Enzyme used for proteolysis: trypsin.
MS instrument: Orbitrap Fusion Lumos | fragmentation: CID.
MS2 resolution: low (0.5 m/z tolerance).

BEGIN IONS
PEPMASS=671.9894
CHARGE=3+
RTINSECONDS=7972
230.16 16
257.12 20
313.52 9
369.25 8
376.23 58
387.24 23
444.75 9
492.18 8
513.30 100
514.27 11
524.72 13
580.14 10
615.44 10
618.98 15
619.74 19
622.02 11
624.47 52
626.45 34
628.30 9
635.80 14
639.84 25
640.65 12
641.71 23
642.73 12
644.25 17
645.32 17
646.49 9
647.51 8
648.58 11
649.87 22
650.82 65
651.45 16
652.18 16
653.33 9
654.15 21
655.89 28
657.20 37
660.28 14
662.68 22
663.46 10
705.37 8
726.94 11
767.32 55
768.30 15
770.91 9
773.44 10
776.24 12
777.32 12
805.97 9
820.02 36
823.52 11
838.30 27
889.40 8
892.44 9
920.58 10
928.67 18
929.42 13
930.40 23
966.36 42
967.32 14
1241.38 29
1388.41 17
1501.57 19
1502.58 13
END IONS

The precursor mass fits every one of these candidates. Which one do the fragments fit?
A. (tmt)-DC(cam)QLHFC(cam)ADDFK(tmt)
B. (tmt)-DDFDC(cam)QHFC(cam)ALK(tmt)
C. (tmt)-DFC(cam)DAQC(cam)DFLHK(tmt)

C: (tmt)-DFC(cam)DAQC(cam)DFLHK(tmt).

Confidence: 99%
Assignments: [(376.23, "y1 +K(tmt)"), (513.30, "y2 +H"), (257.12, "y2^2"), (626.45, "y3 +L"), (773.44, "y4 +F"), (444.75, "y5^2 +D"), (524.72, "y6^2 +C(cam)"), (624.47, "y8^2 +AQ"), (492.18, "b2 +(tmt)-DF"), (652.18, "b3 +C(cam)"), (767.32, "b4 +D"), (838.30, "b5 +A"), (966.36, "b6 +Q"), (1241.38, "b8 +C(cam)D"), (1388.41, "b9 +F"), (1501.57, "b10 +L"), (820.02, "b11^2 +H"), (615.44, "y8-18^2"), (514.27, "y2 M+1"), (653.33, "b3 M+1"), (768.30, "b4 M+1"), (967.32, "b6 M+1"), (1502.58, "b10 M+1")]